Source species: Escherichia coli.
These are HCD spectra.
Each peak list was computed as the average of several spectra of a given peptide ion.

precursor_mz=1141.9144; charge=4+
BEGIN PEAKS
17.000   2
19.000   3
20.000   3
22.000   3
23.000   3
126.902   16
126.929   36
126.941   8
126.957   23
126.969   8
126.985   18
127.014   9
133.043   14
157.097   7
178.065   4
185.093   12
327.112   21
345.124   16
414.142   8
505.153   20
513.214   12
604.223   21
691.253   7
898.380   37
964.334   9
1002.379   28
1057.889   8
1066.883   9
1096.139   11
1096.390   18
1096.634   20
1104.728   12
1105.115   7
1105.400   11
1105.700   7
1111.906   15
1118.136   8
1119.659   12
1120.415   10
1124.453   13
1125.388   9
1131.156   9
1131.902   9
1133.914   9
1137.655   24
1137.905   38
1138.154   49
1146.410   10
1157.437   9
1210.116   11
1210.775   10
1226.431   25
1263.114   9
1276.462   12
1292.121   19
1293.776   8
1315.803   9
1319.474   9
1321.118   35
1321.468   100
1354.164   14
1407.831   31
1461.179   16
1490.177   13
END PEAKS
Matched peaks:
1002.379	y15^2
1146.410	y17^2 +C(cam)Q
1226.431	y18^2 +C(cam)
1319.474	y20^2 +SV
1263.114	y28^3
1292.121	y29^3 +S
1321.118	y30^3 +S
1354.164	y31^3 +V
185.093	b2 +PS
345.124	b3 +C(cam)
505.153	b4 +C(cam)
604.223	b5 +V
691.253	b6 +S
964.334	b15^2
1057.889	y16-17^2
1137.905	y17-17^2
327.112	b3-18
1321.468	b21-17^2
157.097	a2
1137.655	precursor-17^4
133.043	immonium C(cam)
Sequence: PSC(cam)C(cam)VSSC(cam)C(cam)RPQC(cam)C(cam)QSVC(cam)C(cam)QPTC(cam)C(cam)RPSC(cam)C(cam)QTTC(cam)C(cam)R
Assignment confidence: 0.90
Other candidates: none
Mods: carbamidomethylation on C3, carbamidomethylation on C4, carbamidomethylation on C8, carbamidomethylation on C9, carbamidomethylation on C13, carbamidomethylation on C14, carbamidomethylation on C18, carbamidomethylation on C19, carbamidomethylation on C23, carbamidomethylation on C24, carbamidomethylation on C28, carbamidomethylation on C29, carbamidomethylation on C33 and carbamidomethylation on C34
Residues the ladder does not order: P1-S2, C8-Q15, S16-V17, C19-Q20, P21-R35